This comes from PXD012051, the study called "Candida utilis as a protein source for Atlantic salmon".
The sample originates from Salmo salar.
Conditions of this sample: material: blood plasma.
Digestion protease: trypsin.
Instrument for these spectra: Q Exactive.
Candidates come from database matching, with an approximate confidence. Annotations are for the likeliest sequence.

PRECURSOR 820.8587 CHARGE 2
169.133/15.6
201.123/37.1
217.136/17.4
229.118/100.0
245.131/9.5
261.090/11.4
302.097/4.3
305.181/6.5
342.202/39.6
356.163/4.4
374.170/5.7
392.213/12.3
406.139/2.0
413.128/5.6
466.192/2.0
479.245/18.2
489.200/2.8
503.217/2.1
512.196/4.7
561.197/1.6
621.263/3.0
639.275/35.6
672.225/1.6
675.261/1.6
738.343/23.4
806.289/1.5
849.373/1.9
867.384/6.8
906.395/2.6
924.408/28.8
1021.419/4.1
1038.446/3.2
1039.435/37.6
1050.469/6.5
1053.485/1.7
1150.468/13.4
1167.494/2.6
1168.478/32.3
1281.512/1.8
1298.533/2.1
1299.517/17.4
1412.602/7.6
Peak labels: y3 at 305.18 | y4 at 392.21 | y5 at 479.25 | y6 at 639.28 | y7 at 738.34 | y8 at 867.38 | y9 at 924.41 | y10 at 1039.44 | y11 at 1168.48 | y12 at 1299.52 | y13 at 1412.60 | b2 at 229.12 | b3 at 342.20 | y6-H2O at 621.26 | y8-H2O at 849.37 | y9-H2O at 906.40 | y10-H2O at 1021.42 | y11-H2O at 1150.47 | y12-H2O at 1281.51 | a2 at 201.12 | internal LM-CO at 217.14 | internal LM at 245.13 | internal ME at 261.09 | internal EN[Deamidated]G at 302.10 | internal C[Carbamidomethyl]SSA at 406.14 | internal LMEN[Deamidated] at 489.20 | internal ELME at 503.22
Peptide matches:
  VELMEN[Deamidated]GEVC[Carbamidomethyl]SSASK | 0.99
Monoisotopic mass: 1639.7069 Da
Explained intensity: 89%
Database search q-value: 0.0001
Order not shown by the fragments: V1-E2, A13-K15